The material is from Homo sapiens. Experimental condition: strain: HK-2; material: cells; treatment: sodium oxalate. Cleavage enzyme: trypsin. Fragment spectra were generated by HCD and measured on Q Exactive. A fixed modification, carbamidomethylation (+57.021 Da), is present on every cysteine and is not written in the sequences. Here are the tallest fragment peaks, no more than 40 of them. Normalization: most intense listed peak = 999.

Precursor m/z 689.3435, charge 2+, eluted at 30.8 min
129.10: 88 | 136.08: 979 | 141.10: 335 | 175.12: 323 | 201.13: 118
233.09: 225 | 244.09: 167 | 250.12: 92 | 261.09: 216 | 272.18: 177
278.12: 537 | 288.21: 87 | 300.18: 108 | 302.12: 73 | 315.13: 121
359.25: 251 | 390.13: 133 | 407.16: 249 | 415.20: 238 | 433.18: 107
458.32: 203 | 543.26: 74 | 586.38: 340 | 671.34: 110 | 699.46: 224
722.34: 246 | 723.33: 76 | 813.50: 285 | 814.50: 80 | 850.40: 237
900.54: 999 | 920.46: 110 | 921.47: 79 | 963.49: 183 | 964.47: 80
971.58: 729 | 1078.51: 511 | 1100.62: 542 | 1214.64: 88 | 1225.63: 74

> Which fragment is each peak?
y9 1078.51; y1 175.12; y6 722.34; b3 415.20; y7 850.40; y8 963.49; a2 272.18; b2 300.18

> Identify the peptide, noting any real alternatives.
IWDLQSCQATR [secure, 99%]